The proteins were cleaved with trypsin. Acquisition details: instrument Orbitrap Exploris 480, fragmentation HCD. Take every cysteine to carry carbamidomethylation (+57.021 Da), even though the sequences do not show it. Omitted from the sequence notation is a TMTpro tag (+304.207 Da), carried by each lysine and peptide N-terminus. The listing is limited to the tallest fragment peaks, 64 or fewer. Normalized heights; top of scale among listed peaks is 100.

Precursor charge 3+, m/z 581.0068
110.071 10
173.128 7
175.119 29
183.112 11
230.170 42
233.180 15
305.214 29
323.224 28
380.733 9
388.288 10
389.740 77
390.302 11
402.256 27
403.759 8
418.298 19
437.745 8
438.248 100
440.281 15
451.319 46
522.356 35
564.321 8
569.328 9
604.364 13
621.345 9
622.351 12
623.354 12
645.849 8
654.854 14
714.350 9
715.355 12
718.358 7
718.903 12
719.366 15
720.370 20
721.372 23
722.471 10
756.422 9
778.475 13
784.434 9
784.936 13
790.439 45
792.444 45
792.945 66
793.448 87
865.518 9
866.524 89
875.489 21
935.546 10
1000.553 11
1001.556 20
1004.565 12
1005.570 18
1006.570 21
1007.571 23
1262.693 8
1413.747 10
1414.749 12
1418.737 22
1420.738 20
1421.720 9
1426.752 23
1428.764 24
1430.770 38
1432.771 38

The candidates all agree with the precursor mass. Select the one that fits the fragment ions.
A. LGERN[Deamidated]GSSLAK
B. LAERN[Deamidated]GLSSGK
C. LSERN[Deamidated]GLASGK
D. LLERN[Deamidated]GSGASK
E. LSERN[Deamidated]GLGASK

Candidate A: LGERN[Deamidated]GSSLAK.

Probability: 99%
Assigned peaks: 438.25 [b5++] | 866.52 [y6] | 451.32 [y1] | 522.36 [y2] | 305.21 [cleaved tag] | 875.49 [b5] | 418.30 [b1] | 604.36 [b3] | 390.30 [a1] | 722.47 [y4] | 380.73 [b4++] | 569.33 [y8++] | 645.85 [b10++]